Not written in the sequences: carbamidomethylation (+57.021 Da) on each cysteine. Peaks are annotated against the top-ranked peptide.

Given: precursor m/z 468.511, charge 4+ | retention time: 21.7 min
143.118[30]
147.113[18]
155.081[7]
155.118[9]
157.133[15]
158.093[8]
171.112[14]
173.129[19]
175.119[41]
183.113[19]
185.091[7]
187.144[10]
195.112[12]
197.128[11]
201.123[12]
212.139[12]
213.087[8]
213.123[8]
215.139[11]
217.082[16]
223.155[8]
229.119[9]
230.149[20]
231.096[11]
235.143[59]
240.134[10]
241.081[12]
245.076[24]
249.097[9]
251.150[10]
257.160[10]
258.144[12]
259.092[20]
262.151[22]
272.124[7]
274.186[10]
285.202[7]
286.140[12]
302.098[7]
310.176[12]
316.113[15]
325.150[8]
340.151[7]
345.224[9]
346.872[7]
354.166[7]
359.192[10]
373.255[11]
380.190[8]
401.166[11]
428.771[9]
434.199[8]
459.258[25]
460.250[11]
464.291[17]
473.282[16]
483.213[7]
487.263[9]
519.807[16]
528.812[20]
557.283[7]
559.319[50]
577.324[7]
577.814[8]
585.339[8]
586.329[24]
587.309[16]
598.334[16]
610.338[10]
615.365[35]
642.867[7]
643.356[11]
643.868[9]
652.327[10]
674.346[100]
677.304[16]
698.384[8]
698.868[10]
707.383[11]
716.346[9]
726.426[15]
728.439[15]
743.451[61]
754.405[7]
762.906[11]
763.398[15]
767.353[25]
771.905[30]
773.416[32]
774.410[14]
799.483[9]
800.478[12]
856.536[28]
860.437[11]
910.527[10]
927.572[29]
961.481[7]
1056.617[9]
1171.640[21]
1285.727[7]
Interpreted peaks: 147.113 (y1 +K), 459.258 (y4 +PSQ), 615.365 (y5 +R), 743.451 (y6 +K), 856.536 (y7 +L), 428.771 (y7++), 927.572 (y8 +A), 464.291 (y8++), 1056.617 (y9 +E), 528.812 (y9++), 1171.640 (y10 +D), 586.329 (y10++), 642.867 (y11++ +L), 707.383 (y12++ +E), 771.905 (y13++ +E), 201.123 (b2 +VT), 587.309 (b5 +KEE), 257.160 (y2-H2O), 258.144 (y2-NH3), 598.334 (y5-NH3), 726.426 (y6-NH3), 519.807 (y9-H2O++), 577.324 (y10-H2O++), 577.814 (y10-NH3++), 698.868 (y12-NH3++), 762.906 (y13-H2O++), 763.398 (y13-NH3++), 183.113 (b2-H2O), 698.384 (b12-NH3++), 173.129 (a2), 316.113 (int. DEA), 359.192 (int. TKE)
Sequences that fit:
* VTKEELDEALKRPSQK (confidence 99%)
Elemental formula: C80H139N23O28 | Monoisotopic mass: 1870.0160 Da | Bonds covered: 12 of 15 | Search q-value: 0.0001 | Observed mass: 1870.015 Da

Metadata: The analysed material came from Madurella mycetomatis. Experimental condition: strain: MM55; material: mycelia; treatment: iron limitation; time: 7 days; medium: iron-deplete yeast nitrogen base with glucose and glutamine, pH 6.5; extract: SDS lysate, FASP tryptic digest. The protease used was trypsin. Instrument: Q Exactive; fragmentation: HCD.